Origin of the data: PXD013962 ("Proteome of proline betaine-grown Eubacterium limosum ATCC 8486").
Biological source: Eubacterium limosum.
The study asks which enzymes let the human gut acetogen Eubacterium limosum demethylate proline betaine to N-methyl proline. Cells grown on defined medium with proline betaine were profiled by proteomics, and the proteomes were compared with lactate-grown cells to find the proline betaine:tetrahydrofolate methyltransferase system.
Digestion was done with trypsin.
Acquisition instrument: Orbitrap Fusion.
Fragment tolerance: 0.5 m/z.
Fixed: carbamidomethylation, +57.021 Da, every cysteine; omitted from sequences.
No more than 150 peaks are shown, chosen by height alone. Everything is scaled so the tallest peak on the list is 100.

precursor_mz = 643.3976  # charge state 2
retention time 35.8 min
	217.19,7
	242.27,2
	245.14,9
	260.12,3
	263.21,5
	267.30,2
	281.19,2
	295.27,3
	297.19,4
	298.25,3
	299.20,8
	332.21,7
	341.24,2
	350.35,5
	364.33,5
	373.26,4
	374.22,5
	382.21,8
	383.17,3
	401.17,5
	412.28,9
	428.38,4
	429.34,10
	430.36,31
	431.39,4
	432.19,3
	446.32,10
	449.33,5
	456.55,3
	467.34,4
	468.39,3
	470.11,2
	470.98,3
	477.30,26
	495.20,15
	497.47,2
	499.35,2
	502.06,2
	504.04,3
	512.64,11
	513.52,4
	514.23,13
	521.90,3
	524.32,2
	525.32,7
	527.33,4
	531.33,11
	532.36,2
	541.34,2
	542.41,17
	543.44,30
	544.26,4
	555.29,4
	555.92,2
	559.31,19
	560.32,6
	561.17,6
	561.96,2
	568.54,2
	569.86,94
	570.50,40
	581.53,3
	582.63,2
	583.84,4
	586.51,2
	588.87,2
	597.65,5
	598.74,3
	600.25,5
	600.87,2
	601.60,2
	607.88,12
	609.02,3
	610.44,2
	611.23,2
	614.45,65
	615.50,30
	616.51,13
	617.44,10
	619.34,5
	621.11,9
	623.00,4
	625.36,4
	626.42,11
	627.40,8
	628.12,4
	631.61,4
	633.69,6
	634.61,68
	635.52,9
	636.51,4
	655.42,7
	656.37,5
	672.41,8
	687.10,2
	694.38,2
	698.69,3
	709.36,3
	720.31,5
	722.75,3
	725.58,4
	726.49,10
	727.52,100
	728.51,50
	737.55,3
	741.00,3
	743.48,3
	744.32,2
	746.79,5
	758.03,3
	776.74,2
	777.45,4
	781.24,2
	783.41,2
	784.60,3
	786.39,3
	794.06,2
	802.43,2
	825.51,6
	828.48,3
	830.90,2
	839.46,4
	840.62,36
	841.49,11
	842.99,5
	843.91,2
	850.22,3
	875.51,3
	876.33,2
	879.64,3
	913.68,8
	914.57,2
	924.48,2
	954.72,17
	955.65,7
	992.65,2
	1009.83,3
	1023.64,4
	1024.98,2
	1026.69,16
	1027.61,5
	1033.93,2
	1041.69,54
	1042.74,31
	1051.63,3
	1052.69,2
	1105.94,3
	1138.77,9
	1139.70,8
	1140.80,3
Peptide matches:
  FPSNLIALGLIK (confidence 99%)
Modifications: none
Calculated mass: 1284.7806 Da
Matched intensity: 62%
Bond coverage: 10 of 11
Measured neutral mass: 1284.781 Da
Identified fragments: [(260.12, "y(2)"), (373.26, "y(3)"), (430.36, "y(4)"), (543.44, "y(5)"), (614.45, "y(6)"), (727.52, "y(7)"), (840.62, "y(8)"), (954.72, "y(9)"), (1041.69, "y(10)"), (1138.77, "y(11)"), (569.86, "y(11) 2+"), (245.14, "b(2)"), (332.21, "b(3)"), (446.32, "b(4)"), (559.31, "b(5)"), (672.41, "b(6)"), (743.48, "b(7)"), (913.68, "b(9)"), (1026.69, "b(10)"), (412.28, "y(4)-H2O"), (1023.64, "y(10)-H2O"), (429.34, "b(4)-NH3"), (541.34, "b(5)-H2O"), (542.41, "b(5)-NH3"), (726.49, "b(7)-NH3"), (839.46, "b(8)-NH3"), (217.19, "a(2)"), (531.33, "a(5)"), (634.61, "precursor-H2O 2+"), (431.39, "y(4) isotope"), (544.26, "y(5) isotope"), (560.32, "b(5) isotope"), (615.50, "y(6) isotope"), (728.51, "y(7) isotope"), (841.49, "y(8) isotope"), (914.57, "b(9) isotope"), (955.65, "y(9) isotope"), (1027.61, "b(10) isotope"), (1042.74, "y(10) isotope")]